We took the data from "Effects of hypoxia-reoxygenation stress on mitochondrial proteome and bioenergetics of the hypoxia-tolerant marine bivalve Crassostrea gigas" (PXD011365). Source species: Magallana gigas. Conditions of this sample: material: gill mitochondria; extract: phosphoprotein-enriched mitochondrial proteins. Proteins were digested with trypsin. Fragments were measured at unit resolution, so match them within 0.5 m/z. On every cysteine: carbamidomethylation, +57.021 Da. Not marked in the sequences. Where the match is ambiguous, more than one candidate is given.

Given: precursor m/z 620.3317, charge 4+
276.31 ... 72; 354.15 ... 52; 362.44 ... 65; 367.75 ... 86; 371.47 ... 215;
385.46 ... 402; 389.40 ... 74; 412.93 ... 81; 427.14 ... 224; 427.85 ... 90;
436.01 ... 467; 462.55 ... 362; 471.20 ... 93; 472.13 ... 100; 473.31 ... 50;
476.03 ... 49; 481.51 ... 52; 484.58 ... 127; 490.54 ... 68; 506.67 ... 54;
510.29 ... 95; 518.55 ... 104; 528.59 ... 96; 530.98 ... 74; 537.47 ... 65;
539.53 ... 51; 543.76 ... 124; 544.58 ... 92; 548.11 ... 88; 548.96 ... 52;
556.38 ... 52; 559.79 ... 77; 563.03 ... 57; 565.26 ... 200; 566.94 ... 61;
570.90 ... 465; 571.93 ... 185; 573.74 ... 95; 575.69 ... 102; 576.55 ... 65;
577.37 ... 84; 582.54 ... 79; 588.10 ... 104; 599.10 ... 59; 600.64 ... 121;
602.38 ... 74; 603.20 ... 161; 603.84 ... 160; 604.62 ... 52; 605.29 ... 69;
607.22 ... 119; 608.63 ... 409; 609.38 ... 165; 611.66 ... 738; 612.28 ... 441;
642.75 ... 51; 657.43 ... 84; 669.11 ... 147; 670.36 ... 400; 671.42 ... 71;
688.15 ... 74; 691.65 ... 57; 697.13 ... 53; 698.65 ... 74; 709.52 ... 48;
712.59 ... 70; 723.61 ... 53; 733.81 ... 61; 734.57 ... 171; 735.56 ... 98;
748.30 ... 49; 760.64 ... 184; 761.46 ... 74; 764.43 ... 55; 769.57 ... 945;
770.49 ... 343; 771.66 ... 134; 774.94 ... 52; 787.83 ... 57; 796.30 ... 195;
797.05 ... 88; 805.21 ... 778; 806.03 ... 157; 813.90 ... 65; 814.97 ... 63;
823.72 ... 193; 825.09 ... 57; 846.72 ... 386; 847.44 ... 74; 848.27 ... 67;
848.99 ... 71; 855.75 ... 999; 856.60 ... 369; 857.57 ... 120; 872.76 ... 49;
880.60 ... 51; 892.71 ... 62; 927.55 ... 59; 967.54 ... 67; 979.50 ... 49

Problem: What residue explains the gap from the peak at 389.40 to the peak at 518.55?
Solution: With a residue mass of 129.04, glutamate (E) matches the gap of 129.15.

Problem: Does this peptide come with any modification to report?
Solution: No, none to report.

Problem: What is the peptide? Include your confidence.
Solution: RLQGTNVTANSLHPGVVDTELTR
Certainty: 99%

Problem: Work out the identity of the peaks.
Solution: 855.75 y16++; 769.57 b7+ or y14++; 805.21 y15++; 436.01 b8++; 570.90 y16+++; 612.28 y11++; 385.46 b7++; 670.36 b6+; 823.72 b16++; 734.57 y6+; 669.11 y12++; 518.55 y4+; 735.56 y6+ isotope; 528.59 b10++; 367.75 y6++; 389.40 y3+; 276.31 y2+; 671.42 b6+ isotope; 712.59 y13++; 556.38 b5+

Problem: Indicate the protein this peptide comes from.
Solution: Retinol dehydrogenase 13 (A0A8W8I7C1), residues 265 to 287 (not unique: other genes encoding it, 3).

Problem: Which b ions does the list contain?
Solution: b5, b6, b7, b8, b10 and b16.

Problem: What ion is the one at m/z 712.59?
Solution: m/z 712.59 corresponds to y13++, i.e. the last 13 residues (SLHPGVVDTELTR), charge 2+.